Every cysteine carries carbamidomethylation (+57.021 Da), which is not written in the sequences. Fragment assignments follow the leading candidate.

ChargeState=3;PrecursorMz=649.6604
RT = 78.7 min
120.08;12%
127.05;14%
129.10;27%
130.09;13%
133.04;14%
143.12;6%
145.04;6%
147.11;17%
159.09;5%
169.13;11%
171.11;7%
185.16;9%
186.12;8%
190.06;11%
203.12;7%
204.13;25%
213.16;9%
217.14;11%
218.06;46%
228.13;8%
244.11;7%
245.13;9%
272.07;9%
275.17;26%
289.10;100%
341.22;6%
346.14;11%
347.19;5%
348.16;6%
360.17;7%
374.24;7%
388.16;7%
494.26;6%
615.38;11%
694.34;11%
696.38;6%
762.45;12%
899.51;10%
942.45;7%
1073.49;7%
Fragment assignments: [(120.08, "Imm-F"), (129.10, "y1-H2O"), (130.09, "y1-NH3"), (133.04, "a1"), (143.12, "AV-CO internal"), (147.11, "y1"), (171.11, "AV internal"), (185.16, "VL-CO internal"), (186.12, "y2-H2O"), (190.06, "a2"), (204.13, "y2"), (213.16, "VL internal"), (217.14, "LM-CO internal"), (218.06, "b2"), (228.13, "GAV internal"), (245.13, "LM internal"), (275.17, "y3"), (289.10, "b3"), (341.22, "GAVL internal"), (346.14, "MVD internal"), (360.17, "a4"), (374.24, "y4"), (388.16, "b4"), (615.38, "y7"), (762.45, "y8"), (899.51, "y9")]
Proposed sequence: CGAVLMVDMAHFAGLVAGK - high, 99%
Mods: only the fixed ones | Precursor error: +0.9 ppm | Explained intensity: 80% | Bond coverage: 10 of 18 | Taxon: Treponema denticola

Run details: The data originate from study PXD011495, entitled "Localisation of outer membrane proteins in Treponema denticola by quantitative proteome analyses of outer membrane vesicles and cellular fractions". The sample was obtained from Treponema denticola ATCC 35405. Experimental condition: strain: ATCC 35405. Proteolysis: trypsin. Data acquired on Q Exactive.